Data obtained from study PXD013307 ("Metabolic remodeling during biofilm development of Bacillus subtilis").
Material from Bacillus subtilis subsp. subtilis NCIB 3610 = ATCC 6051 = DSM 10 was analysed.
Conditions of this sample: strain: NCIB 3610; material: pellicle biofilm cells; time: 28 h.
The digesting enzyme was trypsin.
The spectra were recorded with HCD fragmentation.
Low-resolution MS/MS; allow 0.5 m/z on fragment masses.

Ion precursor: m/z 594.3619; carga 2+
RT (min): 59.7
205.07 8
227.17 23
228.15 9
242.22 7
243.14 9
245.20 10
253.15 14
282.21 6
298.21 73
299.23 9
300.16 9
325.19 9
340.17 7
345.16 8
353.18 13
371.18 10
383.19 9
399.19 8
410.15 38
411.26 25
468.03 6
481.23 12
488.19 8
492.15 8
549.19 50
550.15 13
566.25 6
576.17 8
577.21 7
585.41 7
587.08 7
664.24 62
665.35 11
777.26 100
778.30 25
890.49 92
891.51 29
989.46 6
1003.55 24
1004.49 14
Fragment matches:
mz,ion
298.21,b3
345.16,y3
383.19,a4
411.26,b4
492.15,y4
549.19,y5
550.15,y5 M+1
585.41,parent-H2O++
664.24,y6
665.35,y6 M+1
777.26,y7
778.30,y7 M+1
890.49,y8
891.51,y8 M+1
1003.55,y9
1004.49,y9 M+1
ID: ALIILDGFGLR
Probability: 0.99
Molecular formula: C56H94N14O14 | Intensity explained: 69% | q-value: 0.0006 | Protein: 2,3-bisphosphoglycerate-independent phosphoglycerate mutase (gpmI, P39773) | Organism: Bacillus subtilis | Measured neutral mass: 1186.709 Da | Specificity: one end was not made by the enzyme